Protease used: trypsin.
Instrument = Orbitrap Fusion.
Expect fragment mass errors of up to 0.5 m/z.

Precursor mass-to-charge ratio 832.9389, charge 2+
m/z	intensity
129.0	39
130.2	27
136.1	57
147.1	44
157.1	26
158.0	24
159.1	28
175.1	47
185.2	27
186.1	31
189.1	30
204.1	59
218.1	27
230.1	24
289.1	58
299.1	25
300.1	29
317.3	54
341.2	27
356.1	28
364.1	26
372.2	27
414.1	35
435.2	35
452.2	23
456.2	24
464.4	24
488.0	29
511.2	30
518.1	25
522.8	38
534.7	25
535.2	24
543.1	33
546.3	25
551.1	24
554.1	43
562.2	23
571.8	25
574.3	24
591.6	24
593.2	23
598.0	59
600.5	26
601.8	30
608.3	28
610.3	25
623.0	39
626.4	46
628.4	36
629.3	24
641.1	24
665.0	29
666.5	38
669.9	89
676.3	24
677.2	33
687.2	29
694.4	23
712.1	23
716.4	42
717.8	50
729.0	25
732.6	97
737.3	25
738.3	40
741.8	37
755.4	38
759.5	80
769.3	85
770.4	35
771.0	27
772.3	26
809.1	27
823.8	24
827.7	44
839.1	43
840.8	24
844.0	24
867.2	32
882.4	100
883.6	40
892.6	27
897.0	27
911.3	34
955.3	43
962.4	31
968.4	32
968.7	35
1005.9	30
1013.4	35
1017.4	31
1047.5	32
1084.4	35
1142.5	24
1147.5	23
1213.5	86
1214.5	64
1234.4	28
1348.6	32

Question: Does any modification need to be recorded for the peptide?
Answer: No modification to report.

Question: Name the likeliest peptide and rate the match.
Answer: RQEELLLMAEYAAK [near certain, 99%]

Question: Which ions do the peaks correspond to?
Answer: 882.4: b(7), 1213.5: b(10), 769.3: b(6), 1214.5: b(10) iso1, 289.1: y(3), 136.1: Imm-Y, 626.4: y(11)(2+), 147.1: y(1), 883.6: b(7) iso1, 129.0: a(1) or y(1)-18, 414.1: b(3), 1084.4: b(9), 770.4: b(6) iso1, 1013.4: b(8), 218.1: y(2), 823.8: p-18(2+), 452.2: y(4)

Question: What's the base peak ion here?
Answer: m/z 882.4 = b(7); the first 7 residues (RQEELLL), charge 1+.